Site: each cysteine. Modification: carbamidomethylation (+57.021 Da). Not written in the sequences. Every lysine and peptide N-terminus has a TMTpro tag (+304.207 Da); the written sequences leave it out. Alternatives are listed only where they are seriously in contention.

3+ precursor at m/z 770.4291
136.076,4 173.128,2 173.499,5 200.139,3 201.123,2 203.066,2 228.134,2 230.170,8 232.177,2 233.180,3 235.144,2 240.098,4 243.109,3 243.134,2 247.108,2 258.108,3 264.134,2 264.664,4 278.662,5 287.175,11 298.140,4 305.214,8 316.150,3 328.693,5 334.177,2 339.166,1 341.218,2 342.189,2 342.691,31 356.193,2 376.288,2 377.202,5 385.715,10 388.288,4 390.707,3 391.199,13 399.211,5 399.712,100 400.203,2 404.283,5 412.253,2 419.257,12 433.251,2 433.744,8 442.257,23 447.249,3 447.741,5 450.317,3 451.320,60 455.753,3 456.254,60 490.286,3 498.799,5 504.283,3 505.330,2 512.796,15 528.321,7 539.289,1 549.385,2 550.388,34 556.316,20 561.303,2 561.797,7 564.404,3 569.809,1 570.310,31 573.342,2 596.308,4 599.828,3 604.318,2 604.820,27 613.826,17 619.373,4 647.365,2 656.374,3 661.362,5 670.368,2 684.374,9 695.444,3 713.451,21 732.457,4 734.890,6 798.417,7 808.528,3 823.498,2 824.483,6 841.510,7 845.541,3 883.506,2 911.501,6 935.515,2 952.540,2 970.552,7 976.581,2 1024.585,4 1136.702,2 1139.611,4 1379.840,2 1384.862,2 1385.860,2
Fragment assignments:
- y1, 451.320
- y2, 550.388
- y3, 713.451
- y4, 841.510
- y5, 970.552
- b1, 419.257
- b2, 556.316
- b2^2+, 278.662
- b3, 684.374
- b3^2+, 342.691
- b4, 798.417
- b4^2+, 399.712
- b5, 911.501
- b5^2+, 456.254
- b6, 1024.585
- b6^2+, 512.796
- b7, 1139.611
- b7^2+, 570.310
- b8^2+, 613.826
- b9^2+, 670.368
- b10^2+, 734.890
- y3-18, 695.444
- y4-18, 823.498
- y4-17, 824.483
- y5-18, 952.540
- b2-17, 539.289
- b3-17^2+, 334.177
- b4-18^2+, 390.707
- b4-17^2+, 391.199
- b5-18^2+, 447.249
- b5-17^2+, 447.741
- b6-17^2+, 504.283
- b7-18^2+, 561.303
- b7-17^2+, 561.797
- b8-18^2+, 604.820
- b9-18^2+, 661.362
- a2, 528.321
- a3, 656.374
- a5, 883.506
- int(SL-28), 173.128
- int(NL-28), 200.139
- int(SL), 201.123
- int(DS), 203.066
- int(NL), 228.134
- int(EQ-18), 240.098
- int(QN), 243.109
- int(LE), 243.134
- int(EQ), 258.108
- int(LDS-18), 298.140
- int(LDS), 316.150
- int(NLL), 341.218
- int(QNL), 356.193
- Y immonium, 136.076
- tag ion, 305.214
Putative IDs:
* NHQNLLDSLEQYVK | 99%
Modifications: only the fixed ones | Chemical formula: C90[13C]14H167N23[15N]4O31 | Explained intensity: 78% | Protein match: ubiquitinyl hydrolase 1 (Usp9x, A0A0G2K2C7) | Taxon: Rattus norvegicus | Order not fixed by the main ion series: none

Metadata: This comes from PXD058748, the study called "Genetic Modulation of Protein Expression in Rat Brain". The sample under study is from Rattus norvegicus. Digested with trypsin. Tandem mass spectra were obtained on Orbitrap Fusion by means of HCD fragmentation.